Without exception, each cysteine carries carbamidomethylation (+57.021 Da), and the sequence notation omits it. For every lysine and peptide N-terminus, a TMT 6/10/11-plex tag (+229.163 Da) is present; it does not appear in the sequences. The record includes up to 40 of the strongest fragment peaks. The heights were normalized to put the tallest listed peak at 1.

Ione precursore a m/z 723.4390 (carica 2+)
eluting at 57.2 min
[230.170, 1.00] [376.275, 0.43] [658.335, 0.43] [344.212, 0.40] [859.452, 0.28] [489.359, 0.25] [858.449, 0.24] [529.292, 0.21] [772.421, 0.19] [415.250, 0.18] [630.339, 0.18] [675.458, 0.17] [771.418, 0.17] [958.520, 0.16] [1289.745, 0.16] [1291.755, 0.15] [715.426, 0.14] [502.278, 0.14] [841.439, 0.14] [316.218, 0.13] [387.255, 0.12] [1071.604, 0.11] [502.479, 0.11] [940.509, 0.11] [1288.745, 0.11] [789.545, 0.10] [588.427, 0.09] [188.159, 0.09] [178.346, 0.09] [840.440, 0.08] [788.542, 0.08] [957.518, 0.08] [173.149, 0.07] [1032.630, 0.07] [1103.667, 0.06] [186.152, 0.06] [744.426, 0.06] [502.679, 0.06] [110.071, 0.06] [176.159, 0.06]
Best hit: NANELSVLK
Probability correct: 0.99
Close rivals: none in contention
Formula: C58[13C]8H114N14[15N]2O19
Precursor error: -1.4 ppm
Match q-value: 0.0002
Neutral mass: 1444.863 Da
Order not fixed by the main ion series: none
Peak identities: 376.28 = y1 +K; 489.36 = y2 +L; 588.43 = y3 +V; 675.46 = y4 +S; 788.54 = y5 +L; 344.21 = b1 +N; 415.25 = b2 +A; 529.29 = b3 +N; 658.34 = b4 +E; 771.42 = b5 +L; 858.45 = b6 +S; 957.52 = b7 +V; 840.44 = b6-18; 316.22 = a1; 387.26 = a2; 630.34 = a4; 230.17 = whole tag

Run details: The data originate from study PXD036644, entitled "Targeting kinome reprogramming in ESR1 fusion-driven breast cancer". The study covers Homo sapiens and Mus musculus. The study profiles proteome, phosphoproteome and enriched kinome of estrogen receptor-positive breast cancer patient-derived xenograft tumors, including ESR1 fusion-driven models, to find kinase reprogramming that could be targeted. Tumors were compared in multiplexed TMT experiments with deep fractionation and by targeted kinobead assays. Conditions of this sample: material: patient-derived xenograft tumor; clinical group: ER-positive breast cancer; fraction: 04. Digestion: trypsin. Fragmentation was carried out by HCD, with LTQ Orbitrap as the instrument.